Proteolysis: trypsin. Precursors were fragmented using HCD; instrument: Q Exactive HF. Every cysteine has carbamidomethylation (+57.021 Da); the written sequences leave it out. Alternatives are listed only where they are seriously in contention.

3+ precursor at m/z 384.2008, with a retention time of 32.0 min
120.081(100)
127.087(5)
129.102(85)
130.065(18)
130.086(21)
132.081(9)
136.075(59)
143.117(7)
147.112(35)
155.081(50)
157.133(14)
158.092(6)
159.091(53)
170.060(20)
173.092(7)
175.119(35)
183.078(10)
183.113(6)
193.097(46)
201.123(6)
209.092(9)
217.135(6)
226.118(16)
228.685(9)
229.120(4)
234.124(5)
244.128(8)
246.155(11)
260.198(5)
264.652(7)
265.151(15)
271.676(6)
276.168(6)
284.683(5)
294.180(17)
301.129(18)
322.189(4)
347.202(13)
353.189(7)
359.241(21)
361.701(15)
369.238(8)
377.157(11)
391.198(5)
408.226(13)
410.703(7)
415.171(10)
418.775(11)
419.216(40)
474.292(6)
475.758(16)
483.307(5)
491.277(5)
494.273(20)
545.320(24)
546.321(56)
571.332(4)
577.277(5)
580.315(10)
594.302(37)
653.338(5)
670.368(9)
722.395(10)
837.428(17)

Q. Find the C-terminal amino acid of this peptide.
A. Lysine (K).

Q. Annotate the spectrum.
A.
- 147.112: y1
- 294.180: y2
- 408.226: y3
- 594.302: y4
- 722.395: y5
- 361.701: y5++
- 837.428: y6
- 419.216: y6++
- 475.758: y7++
- 129.102: y1-H2O
- 130.086: y1-NH3
- 276.168: y2-H2O
- 391.198: y3-NH3
- 577.277: y4-NH3
- 353.189: y5-NH3++
- 410.703: y6-NH3++
- 183.078: b2-H2O
- 173.092: a2
- 120.081: immonium F
- 159.091: immonium W

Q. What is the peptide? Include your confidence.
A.
* EALDKWNFK	99%